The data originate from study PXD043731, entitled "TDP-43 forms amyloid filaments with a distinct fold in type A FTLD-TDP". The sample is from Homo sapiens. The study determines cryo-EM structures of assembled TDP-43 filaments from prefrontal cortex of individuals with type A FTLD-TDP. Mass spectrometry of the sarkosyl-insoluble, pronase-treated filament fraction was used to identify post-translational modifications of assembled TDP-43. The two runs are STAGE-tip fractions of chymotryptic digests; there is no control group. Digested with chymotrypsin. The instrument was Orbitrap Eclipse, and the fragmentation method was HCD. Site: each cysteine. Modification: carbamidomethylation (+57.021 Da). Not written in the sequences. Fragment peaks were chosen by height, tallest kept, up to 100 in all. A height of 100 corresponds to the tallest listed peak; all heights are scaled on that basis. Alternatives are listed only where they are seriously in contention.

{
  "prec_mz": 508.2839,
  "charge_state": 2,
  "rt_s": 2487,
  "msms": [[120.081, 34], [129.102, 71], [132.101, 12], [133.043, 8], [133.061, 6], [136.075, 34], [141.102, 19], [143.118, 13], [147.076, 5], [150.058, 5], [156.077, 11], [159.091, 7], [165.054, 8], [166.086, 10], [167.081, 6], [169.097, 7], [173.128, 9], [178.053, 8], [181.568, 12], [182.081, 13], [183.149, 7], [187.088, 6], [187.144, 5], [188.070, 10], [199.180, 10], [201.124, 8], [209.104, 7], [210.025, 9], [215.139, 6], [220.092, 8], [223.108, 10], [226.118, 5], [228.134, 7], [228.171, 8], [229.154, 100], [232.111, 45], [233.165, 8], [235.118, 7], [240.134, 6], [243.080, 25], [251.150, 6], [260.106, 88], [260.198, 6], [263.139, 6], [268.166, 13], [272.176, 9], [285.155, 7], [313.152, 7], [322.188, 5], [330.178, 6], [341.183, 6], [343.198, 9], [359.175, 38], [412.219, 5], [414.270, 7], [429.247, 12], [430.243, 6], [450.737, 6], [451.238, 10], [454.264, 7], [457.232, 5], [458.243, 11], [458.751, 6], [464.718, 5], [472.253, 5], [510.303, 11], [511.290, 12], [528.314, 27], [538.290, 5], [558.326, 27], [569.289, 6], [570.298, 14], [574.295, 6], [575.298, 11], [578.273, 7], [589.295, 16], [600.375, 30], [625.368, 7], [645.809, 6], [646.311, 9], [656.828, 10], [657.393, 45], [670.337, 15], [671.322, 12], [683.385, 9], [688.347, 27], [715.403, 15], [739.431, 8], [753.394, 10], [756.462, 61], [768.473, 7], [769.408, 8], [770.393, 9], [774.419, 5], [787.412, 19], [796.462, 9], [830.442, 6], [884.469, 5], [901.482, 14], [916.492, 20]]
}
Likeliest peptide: VCVVKSNPL, high, 99%
Error: +0.0 ppm; Intensity explained: 39%; Backbone bonds with an ion: 7 of 8; From protein: WD repeat and FYVE domain-containing protein 3 (WDFY3, Q8IZQ1); Protein's organism: Homo sapiens; Order taken from the database: K5-S6
Marked peaks: 132.101 -> y1, 133.043 -> imm C(cam), 229.154 -> y2, 232.111 -> a2, 260.106 -> b2, 330.178 -> int. KSN, 343.198 -> y3, 359.175 -> b3, 412.219 -> y4-H2O, 414.270 -> int. VVKS, 429.247 -> int. VKSN, 458.243 -> b4, 458.751 -> y8++, 558.326 -> y5, 657.393 -> y6, 739.431 -> y7-NH3, 756.462 -> y7, 769.408 -> b7-H2O, 770.393 -> b7-NH3, 787.412 -> b7, 884.469 -> b8, 916.492 -> y8